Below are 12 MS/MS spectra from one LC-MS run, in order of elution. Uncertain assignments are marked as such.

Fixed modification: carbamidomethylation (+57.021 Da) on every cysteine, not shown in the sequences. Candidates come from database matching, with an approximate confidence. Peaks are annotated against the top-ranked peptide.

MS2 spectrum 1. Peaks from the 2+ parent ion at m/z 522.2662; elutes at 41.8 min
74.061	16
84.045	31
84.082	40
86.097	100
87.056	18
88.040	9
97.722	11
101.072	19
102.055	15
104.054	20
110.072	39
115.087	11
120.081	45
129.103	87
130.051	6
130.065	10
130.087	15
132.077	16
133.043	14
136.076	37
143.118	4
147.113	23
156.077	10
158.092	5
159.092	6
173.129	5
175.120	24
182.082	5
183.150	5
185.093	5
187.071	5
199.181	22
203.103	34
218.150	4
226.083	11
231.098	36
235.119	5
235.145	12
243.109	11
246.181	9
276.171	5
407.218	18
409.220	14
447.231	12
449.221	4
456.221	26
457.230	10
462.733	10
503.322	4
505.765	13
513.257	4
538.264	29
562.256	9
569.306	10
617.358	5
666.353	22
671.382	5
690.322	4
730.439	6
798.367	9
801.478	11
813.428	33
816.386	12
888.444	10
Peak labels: y1 175.120, y3 409.220, y4 538.264, y5 666.353, y6 813.428, y6^2+ 407.218, b2 231.098, y1-NH3 158.092, y7-H2O^2+ 462.733, a1 74.061, a2 203.103, precursor-H2O^2+ 513.257, E-H2O immonium 84.045, K-NH3 immonium 84.082, E immonium 102.055, F immonium 120.081
Match: TEFKEFSR (99%)
Modified residues: none; Source protein: Uncharacterized protein (NEMVEDRAFT_v1g173776, A7SSA9); Location: 35-42; Stretches of unproven order: T1-E2, F6-S7

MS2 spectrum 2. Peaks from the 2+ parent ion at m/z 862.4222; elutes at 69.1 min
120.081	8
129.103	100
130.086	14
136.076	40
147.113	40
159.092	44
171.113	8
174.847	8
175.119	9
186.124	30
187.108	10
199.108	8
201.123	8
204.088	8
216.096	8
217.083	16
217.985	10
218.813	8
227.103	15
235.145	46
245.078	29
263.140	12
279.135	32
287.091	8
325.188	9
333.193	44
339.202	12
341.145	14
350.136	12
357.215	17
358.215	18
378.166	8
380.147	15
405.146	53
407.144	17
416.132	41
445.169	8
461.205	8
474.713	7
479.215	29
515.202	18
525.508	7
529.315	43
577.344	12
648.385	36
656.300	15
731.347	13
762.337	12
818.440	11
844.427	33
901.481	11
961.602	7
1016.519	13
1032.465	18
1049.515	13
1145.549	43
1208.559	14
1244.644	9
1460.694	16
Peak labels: y1 147.113, y2 333.193, y4 529.315, y7 901.481, y9 1145.549, y12 1460.694, b2 263.140, b3 378.166, b4 479.215, y1-H2O 129.103, y1-NH3 130.086, b4-H2O 461.205, a2 235.145, internal-YDT 380.147, Y immonium 136.076, W immonium 159.092
Match: VYDTVEDDKEPVWK selected as M+1 (99%)
Modified residues: none; Source protein: Beta-chimaerin (NEMVEDRAFT_v1g101727, A7S254); Location: 1-14; Stretches of unproven order: V1-Y2, E6-D7, D8-E10, P11-V12

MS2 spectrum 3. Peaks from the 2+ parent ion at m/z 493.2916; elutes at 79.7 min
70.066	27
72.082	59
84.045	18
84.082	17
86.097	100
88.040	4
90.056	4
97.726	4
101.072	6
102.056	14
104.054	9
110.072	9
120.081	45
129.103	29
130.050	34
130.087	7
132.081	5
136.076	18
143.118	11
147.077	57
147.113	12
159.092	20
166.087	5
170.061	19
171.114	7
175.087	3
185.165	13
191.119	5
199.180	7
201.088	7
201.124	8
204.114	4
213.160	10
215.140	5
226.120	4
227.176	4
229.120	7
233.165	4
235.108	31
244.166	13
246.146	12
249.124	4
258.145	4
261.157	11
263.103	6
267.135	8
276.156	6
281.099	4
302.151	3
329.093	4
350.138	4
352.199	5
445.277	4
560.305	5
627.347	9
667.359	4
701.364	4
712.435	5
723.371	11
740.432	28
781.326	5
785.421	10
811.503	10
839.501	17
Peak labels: no assignments
Match: unidentified

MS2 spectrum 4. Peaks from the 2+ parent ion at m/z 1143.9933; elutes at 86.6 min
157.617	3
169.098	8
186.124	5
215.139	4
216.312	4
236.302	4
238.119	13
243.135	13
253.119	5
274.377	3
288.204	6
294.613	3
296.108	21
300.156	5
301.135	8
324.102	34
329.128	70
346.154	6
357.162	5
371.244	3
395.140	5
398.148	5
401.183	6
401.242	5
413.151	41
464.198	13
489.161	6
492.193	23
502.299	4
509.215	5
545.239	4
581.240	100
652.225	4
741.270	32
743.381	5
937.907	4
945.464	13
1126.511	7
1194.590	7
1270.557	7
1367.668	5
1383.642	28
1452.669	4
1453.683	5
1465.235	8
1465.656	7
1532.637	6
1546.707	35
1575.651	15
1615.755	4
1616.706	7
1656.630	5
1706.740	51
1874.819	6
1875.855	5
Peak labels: y2 253.119, y3 413.151, y5 581.240, y6 741.270, y14 1656.630, b2 243.135, b10 1126.511, b12 1270.557, b13 1383.642, b14 1546.707, b15 1706.740, b17 1874.819, b17^2+ 937.907, y3-H2O 395.140, a2 215.139, internal-PA 169.098, internal-YC-CO 296.108, internal-YC 324.102, internal-CPA 329.128, internal-CPAC 489.161, internal-YCPA 492.193
Match: LESTTVNDHESGIYCPACYA (90%)
Modified residues: only the fixed ones; Source protein: Cysteine and glycine-rich protein (muscle Lim 1.2, I2G9D7); Location: 149-168; Stretches of unproven order: L1-E2, S3-V6, N7-E10, S11-G12, P16-A17, Y19-A20

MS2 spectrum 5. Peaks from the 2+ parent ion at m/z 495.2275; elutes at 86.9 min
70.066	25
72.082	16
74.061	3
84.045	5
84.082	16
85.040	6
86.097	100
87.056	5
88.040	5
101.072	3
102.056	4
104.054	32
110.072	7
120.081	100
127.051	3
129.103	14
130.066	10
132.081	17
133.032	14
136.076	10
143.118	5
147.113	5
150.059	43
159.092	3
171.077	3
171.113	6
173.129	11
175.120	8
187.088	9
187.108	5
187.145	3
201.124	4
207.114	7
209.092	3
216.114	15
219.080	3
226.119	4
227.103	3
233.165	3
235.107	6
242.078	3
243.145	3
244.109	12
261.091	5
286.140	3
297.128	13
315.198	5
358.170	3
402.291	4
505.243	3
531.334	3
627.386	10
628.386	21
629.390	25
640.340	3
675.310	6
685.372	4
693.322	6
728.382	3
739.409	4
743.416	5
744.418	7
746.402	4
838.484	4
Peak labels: y1 150.059, y2 297.128, b2 243.145, b3 358.170, b4 505.243, b6 693.322, b2-NH3 226.119, b6-H2O 675.310, a1 87.056, T immonium 74.061, K-NH3 immonium 84.082, D immonium 88.040, M immonium 104.054, F immonium 120.081
Match: NKDFTSFM (65%)

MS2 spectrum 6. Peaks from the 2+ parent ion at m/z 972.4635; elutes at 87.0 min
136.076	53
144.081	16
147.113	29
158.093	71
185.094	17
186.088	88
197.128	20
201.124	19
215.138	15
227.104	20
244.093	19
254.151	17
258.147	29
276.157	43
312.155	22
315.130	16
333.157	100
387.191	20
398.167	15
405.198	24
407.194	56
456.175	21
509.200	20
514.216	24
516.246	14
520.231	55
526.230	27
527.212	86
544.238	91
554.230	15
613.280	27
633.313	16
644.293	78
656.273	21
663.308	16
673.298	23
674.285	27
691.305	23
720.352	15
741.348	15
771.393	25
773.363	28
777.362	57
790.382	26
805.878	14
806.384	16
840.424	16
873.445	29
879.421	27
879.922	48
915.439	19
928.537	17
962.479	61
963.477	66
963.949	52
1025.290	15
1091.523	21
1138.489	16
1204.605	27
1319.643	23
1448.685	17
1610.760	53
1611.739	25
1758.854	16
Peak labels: y1 147.113, y2 276.157, y3 405.198, y4 520.231, y5 633.313, y6 720.352, y7 777.362, y9 962.479, y10 1091.523, y11 1204.605, y12 1319.643, y15 1610.760, y15^2+ 805.878, y16^2+ 879.421, b2 186.088, b3 333.157, y2-H2O 258.147, y3-H2O 387.191, y13-H2O 1448.685, a2 158.093, y15^2+ M+1 806.384, y16^2+ M+1 879.922, y9 M+1 963.477
Match: NAFGSFDLEGKGSIDEEK selected as M+1 (99%)
Modified residues: none; Source protein: EF-hand domain-containing protein (NEMVEDRAFT_v1g184228, A7S0P5); Location: 81-98; Stretches of unproven order: N1-A2, G4-F6, G10-K11

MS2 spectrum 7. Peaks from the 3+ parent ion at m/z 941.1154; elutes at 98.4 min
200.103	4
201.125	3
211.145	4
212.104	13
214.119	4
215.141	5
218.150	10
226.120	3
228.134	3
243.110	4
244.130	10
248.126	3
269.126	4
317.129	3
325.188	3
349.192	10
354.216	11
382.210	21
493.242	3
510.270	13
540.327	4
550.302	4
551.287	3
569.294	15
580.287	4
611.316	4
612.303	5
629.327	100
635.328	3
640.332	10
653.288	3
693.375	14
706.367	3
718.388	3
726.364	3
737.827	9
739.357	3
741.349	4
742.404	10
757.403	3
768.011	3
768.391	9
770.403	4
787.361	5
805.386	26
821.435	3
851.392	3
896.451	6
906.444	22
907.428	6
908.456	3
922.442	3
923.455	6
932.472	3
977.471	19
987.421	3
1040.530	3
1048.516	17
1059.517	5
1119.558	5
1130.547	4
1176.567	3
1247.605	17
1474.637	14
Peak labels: y2 218.150, y3 349.192, y8 805.386, y9 906.444, y10 977.471, y11 1048.516, y12 1119.558, y14 1247.605, b6 569.294, b7 640.332, b9 768.391, b11 896.451, b12 1059.517, b13 1130.547, b16 1474.637, y2-NH3 201.125, b6-H2O 551.287, a3 244.130, internal-AGA 200.103, internal-AAA 214.119, internal-VGA 228.134
Match: VGDSPIAGAGAYADNDVGAAAATGNGDIMAK selected as M+1 (98%)
Modified residues: none; Source protein: Uncharacterized protein (NEMVEDRAFT_v1g79749, A7RFG0); Location: 237-267; Stretches of unproven order: V1-I6, G8-A9, G10-A11, D14-D16, G18-A19, G24-I28, A30-K31

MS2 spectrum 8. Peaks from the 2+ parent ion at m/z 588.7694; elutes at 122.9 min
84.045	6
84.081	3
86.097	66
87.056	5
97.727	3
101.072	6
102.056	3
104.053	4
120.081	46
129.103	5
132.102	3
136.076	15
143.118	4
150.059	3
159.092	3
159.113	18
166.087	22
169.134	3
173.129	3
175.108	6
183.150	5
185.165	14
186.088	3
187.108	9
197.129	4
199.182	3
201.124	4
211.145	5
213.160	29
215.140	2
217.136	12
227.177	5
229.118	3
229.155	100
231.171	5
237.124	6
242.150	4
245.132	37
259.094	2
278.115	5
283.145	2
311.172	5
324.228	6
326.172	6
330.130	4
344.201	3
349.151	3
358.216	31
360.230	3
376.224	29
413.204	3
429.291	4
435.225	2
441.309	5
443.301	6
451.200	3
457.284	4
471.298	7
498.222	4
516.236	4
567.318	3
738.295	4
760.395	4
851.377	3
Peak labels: y1 166.087, y2 237.124, b2 187.108, b5 516.236, b5-H2O 498.222, a2 159.113, E-H2O immonium 84.045, N immonium 87.056, E immonium 102.056, F immonium 120.081, Y immonium 136.076
Match: SVEEAFYNAF (45%)

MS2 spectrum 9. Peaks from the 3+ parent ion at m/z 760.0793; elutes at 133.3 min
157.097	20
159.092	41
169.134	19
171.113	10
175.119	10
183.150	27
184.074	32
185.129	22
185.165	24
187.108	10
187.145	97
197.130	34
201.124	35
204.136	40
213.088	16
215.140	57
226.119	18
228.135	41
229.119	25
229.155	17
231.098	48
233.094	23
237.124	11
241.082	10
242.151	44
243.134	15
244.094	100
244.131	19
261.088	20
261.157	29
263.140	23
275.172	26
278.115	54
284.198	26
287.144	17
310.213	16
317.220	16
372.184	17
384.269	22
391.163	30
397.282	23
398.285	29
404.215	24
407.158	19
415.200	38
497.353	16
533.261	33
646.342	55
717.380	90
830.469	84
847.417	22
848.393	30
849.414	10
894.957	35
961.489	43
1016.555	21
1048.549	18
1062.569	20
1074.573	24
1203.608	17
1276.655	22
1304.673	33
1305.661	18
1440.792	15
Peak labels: y2 204.136, y3 275.172, y4 404.215, y5 533.261, y6 646.342, y7 717.380, y8 830.469, y10 1016.555, y14 1440.792, b2 278.115, b3 407.158, y2-NH3 187.108, b2-NH3 261.088, internal-VLA 284.198, internal-PVI 310.213, internal-VLAL 397.282
Match: YNEGFVKPVIDSVLALEEAGK (98%)
Modified residues: none; Source protein: Enoyl reductase (ER) domain-containing protein (NEMVEDRAFT_v1g86996, A7RMP3); Location: 345-365; Stretches of unproven order: Y1-N2, G4-K7, P8-D11, S12-V13, G20-K21

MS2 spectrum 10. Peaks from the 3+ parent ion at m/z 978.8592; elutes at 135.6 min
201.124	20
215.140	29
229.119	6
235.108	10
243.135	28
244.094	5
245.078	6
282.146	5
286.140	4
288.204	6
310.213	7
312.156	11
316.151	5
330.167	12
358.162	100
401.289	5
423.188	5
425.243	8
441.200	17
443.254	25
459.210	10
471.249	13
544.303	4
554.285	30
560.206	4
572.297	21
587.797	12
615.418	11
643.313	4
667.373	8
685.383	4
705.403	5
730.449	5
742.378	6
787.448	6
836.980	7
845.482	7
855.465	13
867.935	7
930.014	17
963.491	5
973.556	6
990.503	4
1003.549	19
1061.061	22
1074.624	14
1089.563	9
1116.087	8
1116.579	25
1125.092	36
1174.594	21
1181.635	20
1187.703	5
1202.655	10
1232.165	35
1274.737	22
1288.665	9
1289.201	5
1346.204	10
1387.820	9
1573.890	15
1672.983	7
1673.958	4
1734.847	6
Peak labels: y2 288.204, y3 401.289, y5 615.418, y6 730.449, y7 845.482, y9 1074.624, y10 1187.703, y11 1274.737, y12 1387.820, y14 1573.890, y14^2+ 787.448, y15^2+ 836.980, y17^2+ 930.014, y18^2+ 1003.549, y19^2+ 1061.061, y20^2+ 1125.092, y21^2+ 1181.635, y22^2+ 1232.165, y24^2+ 1346.204, b2 243.135, b3 358.162, b4 471.249, b5 572.297, b6 685.383, y20-H2O^2+ 1116.087, y20-NH3^2+ 1116.579, b5-H2O 554.285, b6-H2O 667.373, a2 215.140, a3 330.167, a4 443.254, a5 544.303, internal-IS 201.124, internal-DI 229.119, internal-QD 244.094, internal-ED 245.078, internal-GEV 286.140, internal-EDIT 459.210
Match: LEDITIQDFGEVGEISITKDDTILLR selected as M+1 (99%)
Modified residues: none; Source protein: Heat shock protein 60 (NEMVEDRAFT_v1g178049, A7RHS7); Location: 344-369; Stretches of unproven order: L1-E2, G10-E11, G13-E14, T18-K19, T22-I23, L25-R26

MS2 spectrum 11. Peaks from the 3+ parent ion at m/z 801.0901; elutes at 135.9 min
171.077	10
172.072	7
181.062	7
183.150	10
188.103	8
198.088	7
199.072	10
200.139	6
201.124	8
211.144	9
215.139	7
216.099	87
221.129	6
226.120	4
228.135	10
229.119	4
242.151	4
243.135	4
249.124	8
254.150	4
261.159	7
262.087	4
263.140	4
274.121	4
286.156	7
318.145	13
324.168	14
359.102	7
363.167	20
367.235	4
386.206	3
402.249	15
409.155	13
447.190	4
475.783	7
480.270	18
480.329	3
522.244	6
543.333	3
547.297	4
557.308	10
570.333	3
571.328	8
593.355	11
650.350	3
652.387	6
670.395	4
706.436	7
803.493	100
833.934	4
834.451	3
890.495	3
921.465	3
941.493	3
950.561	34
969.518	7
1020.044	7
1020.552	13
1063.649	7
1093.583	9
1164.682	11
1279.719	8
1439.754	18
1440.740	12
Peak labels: y3 324.168, y4 480.270, y5 593.355, y6 706.436, y7 803.493, y7^2+ 402.249, y8 950.561, y8^2+ 475.783, y9 1063.649, y10 1164.682, y11 1279.719, y12 1439.754, y14^2+ 833.934, y15^2+ 890.495, y17^2+ 969.518, y18^2+ 1020.044, y19^2+ 1093.583, b2 216.099, b3 363.167, b2-H2O 198.088, b2-NH3 199.072, b4-NH3 447.190, a2 188.103, internal-PL-CO 183.150, internal-LN-CO 200.139, internal-PL 211.144, internal-TL 215.139, internal-FT-CO 221.129, internal-LN 228.135, internal-FT 249.124, internal-LF 261.159, internal-IC 274.121, internal-GTLN 386.206, internal-PLLR 480.329, y18^2+ M+1 1020.552
Match: TNFTGTLNICDTLFPLLRPHA (99%)
Modified residues: only the fixed ones; Source protein: carbonyl reductase (NADPH) (NEMVEDRAFT_v1g238099, A7RGK5); Location: 114-134; Stretches of unproven order: T1-N2, G5-T6, N8-I9, P19-A21

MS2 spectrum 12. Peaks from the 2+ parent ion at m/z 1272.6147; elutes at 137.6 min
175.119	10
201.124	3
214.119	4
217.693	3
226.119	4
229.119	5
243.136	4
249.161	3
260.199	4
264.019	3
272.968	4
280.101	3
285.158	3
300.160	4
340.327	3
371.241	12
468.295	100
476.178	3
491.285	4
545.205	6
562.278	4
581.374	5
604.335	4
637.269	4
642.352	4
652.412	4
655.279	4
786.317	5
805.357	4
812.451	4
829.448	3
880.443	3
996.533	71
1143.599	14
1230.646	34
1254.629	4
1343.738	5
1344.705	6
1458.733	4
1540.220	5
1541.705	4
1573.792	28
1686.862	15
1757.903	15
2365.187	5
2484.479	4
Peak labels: y1 175.119, y3 371.241, y4 468.295, y5 581.374, y6 652.412, y7 812.451, y9 996.533, y10 1143.599, y11 1230.646, y12 1343.738, y13 1458.733, y14 1573.792, y15 1686.862, y16 1757.903, b6 655.279, b7 786.317, b6-H2O 637.269, internal-IS 201.124, internal-ID 229.119, internal-AID 300.160
Match: FFSASDMAIDDISFPSCALPPVR selected as M+1 (99%)
Modified residues: only the fixed ones; Source protein: MAM and LDL-receptor class A domain-containing protein (NEMVEDRAFT_v1g239043, A7RL31); Location: 1245-1267; Stretches of unproven order: F1-D6, P15-S16, P21-V22

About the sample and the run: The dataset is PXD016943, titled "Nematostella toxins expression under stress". The sample was taken from Nematostella vectensis. Enzyme used for proteolysis: trypsin. Tandem mass spectra were obtained on Q Exactive by means of HCD fragmentation.